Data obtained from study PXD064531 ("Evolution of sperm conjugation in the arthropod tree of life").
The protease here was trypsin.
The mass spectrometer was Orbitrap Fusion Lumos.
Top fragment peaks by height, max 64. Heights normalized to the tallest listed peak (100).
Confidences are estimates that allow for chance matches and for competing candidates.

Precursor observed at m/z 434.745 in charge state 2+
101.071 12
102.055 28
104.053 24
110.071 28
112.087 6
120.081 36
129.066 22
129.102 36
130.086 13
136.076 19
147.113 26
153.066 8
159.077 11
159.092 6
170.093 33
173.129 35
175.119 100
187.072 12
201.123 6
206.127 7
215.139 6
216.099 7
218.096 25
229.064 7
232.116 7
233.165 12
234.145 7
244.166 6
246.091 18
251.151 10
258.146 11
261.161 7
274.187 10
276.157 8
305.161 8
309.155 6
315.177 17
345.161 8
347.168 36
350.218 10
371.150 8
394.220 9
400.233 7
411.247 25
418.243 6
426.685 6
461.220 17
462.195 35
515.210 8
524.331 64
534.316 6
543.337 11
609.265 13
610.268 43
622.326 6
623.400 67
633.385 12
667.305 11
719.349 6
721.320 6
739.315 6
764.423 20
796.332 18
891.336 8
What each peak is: 175.119 (y1 +R), 274.187 (y2 +V), 411.247 (y3 +H), 524.331 (y4 +L), 623.400 (y5 +V), 246.091 (b2 +NM), 345.161 (b3 +V), 394.220 (y3-NH3), 229.064 (b2-NH3), 218.096 (a2), 350.218 (int(VLH)), 104.053 (Imm-M), 110.071 (Imm-H), 112.087 (Imm-R-NH3)
Plausible peptides:
1. NMVLHVR - 99%
Modified residues: none
Matched intensity: 36%
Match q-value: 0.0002
Measured neutral mass: 867.475 Da
Order taken from the database: N1-M2